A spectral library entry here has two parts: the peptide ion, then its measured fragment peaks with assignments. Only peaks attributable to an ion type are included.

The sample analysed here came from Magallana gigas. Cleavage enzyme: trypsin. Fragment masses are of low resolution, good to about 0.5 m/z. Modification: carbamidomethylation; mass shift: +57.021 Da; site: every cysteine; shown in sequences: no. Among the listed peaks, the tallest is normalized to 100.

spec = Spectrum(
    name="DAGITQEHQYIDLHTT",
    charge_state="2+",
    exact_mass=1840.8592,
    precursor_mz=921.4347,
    data=[(564.32, 20, "y9²⁺"), (811.63, 40, "b14²⁺"), (828.68, 13, "y14²⁺"), (844.37, 8, "y7-H2O"), (862.19, 59, "b15²⁺"), (864.21, 21, "y15²⁺"), (912.75, 100, "precursor-H2O²⁺"), (980.46, 8, "b9"), (1127.49, 13, "y9"), (1128.43, 12, "y9 isotope"), (1256.58, 19, "y10 or b11"), (1371.61, 29, "b12"), (1372.67, 26, "b12 isotope"), (1484.71, 15, "b13"), (1485.72, 18, "y12"), (1486.82, 11, "y12 isotope")]
)
Match confidence: 99%

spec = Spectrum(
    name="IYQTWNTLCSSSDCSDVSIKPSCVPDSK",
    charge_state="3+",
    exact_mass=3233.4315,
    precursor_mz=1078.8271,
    data=[(984.62, 22, "y18²⁺"), (986.78, 39, "y26³⁺"), (1002.51, 10, "b8-H2O"), (1003.43, 14, "b8-NH3"), (1020.58, 9, "b8"), (1028.20, 33, "y19²⁺"), (1041.39, 14, "y27³⁺"), (1099.15, 12, "y20-H2O²⁺"), (1107.72, 70, "y20²⁺"), (1164.73, 40, "y21²⁺"), (1214.74, 35, "y22²⁺"), (1271.85, 100, "y23²⁺"), (1364.88, 39, "y24²⁺"), (1415.43, 57, "y25²⁺")]
)
Match confidence: 90%